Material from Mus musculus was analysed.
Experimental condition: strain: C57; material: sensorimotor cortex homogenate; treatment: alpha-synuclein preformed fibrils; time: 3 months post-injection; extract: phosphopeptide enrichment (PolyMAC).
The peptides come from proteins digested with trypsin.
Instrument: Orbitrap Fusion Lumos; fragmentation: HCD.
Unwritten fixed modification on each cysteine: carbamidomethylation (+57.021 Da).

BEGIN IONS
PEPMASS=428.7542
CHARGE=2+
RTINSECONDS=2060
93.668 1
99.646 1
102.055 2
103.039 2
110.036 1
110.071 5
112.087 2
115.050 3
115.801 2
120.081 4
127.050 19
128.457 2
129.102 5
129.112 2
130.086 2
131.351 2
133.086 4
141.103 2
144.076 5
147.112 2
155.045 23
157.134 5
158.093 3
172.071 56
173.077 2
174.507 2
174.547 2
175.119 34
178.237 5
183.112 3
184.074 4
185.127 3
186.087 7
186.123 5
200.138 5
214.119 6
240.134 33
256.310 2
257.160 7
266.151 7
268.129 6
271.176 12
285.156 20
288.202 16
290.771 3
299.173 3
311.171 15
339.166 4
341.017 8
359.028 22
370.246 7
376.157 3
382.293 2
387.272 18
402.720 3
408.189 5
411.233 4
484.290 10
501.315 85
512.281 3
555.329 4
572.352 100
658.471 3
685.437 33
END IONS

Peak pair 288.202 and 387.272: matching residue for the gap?
The residue matching the gap of 99.070 is valine (V), residue mass 99.068.

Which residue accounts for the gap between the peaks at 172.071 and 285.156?
The difference is 113.085, which corresponds to leucine or isoleucine (L/I), residue mass 113.084.

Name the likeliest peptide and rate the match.
GNLANVIR - confident

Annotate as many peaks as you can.
112.087 = imm. R-NH3 | 129.112 = imm. R | 144.076 = a2 | 155.045 = b2-NH3 | 157.134 = int LA-CO | 158.093 = y1-NH3 | 172.071 = b2 | 173.077 = b2 13C | 175.119 = y1 | 185.127 = int LA | 186.087 = int AN | 186.123 = int NV-CO | 214.119 = int NV | 257.160 = a3 | 268.129 = b3-NH3 | 271.176 = y2-NH3 | 285.156 = b3 | 288.202 = y2 | 299.173 = int NLA | 339.166 = b4-NH3 | 370.246 = y3-NH3 | 387.272 = y3 | 484.290 = y4-NH3 | 501.315 = y4 | 555.329 = y5-NH3 | 572.352 = y5 | 685.437 = y6